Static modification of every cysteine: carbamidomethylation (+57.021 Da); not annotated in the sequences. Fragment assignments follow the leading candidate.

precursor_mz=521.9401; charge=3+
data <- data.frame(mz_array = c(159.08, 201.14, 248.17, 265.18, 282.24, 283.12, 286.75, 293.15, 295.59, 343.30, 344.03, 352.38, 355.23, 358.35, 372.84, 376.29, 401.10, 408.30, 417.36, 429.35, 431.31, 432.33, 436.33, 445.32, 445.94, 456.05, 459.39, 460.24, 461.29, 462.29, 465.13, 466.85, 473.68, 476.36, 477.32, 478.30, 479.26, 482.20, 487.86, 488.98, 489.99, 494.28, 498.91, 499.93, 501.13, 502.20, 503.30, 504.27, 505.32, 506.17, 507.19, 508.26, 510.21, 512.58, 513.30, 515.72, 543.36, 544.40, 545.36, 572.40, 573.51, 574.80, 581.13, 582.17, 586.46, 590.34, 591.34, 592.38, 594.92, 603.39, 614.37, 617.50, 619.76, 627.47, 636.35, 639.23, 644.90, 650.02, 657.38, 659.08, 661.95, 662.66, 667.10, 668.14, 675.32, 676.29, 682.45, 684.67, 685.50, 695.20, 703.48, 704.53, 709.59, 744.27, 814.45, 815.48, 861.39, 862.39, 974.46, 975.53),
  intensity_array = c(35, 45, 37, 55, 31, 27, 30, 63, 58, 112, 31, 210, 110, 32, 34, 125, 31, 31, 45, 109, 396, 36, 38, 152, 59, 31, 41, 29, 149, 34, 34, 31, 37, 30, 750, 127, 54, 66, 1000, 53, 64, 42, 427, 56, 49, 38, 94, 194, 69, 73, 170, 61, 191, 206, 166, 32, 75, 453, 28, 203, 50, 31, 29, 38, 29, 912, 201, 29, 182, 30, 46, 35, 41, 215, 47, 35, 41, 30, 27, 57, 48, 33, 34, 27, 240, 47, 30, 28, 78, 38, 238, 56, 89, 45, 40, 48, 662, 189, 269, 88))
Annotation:
159.08 → immonium W
248.17 → y2
265.18 → a2
293.15 → b2
343.30 → y6-H2O++
352.38 → y6++
376.29 → y3
431.31 → b7++
445.32 → y7++
477.32 → y4
478.30 → y4 isotope
487.86 → b8++
507.19 → b4
508.26 → b4 isotope
544.40 → b9++
572.40 → y5-H2O
573.51 → y5-H2O isotope
590.34 → y5
591.34 → y5 isotope
594.92 → b10++
627.47 → y11-H2O++
636.35 → y11++
675.32 → b6
676.29 → b6 isotope
703.48 → y6
704.53 → y6 isotope
709.59 → b12++
861.39 → b7
862.39 → b7 isotope
974.46 → b8
975.53 → b8 isotope
Interpretation: YEDVPAWILTQTK - 99%
Mods: none | Elemental formula: C73H110N16O22 | Calculated monoisotopic mass: 1562.7981 Da | Matched intensity: 65% | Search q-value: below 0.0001 | Order taken from the database: Y1-E2, D3-V4, P5-A6

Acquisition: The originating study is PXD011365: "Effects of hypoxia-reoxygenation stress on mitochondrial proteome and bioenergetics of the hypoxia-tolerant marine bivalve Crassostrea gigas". The sample under study is from Magallana gigas. Sample conditions: material: gill mitochondria; extract: phosphoprotein-enriched mitochondrial proteins. Proteins were subjected to digestion with trypsin. MS2 resolution: low (0.5 m/z tolerance).